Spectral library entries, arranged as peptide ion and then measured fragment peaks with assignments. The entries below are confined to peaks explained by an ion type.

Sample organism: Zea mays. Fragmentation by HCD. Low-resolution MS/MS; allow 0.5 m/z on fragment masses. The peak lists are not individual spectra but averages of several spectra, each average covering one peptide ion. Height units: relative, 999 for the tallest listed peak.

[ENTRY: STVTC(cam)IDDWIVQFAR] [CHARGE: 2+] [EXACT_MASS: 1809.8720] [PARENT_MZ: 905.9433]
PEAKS
159.2[77] (imm. W), 161.1[68] (a2), 171.1[159] (b2-H2O), 175.2[163] (y1), 189.1[141] (b2), 246.2[229] (y2), 260.2[56] (a3), 270.2[287] (b3-H2O), 288.2[62] (b3), 371.2[109] (b4-H2O),
375.2[81] (y3-H2O), 389.3[157] (b4), 393.3[253] (y3), 504.3[103] (y4-NH3), 521.4[386] (y4), 522.4[74] (y4 isotope), 531.4[85] (b5-H2O), 620.5[500] (y5), 621.5[103] (y5 isotope), 733.6[335] (y6),
734.5[93] (y6 isotope), 919.6[518] (y7), 920.7[243] (y7 isotope), 1034.6[392] (y8), 1035.6[141] (y8 isotope), 1149.7[999] (y9), 1150.7[349] (y9 isotope), 1262.7[533] (y10), 1263.7[223] (y10 isotope), 1405.8[57] (y11-NH3),
1422.8[407] (y11), 1423.8[229] (y11 isotope), 1523.8[356] (y12), 1524.8[216] (y12 isotope)
$$$$
Reliability: very strong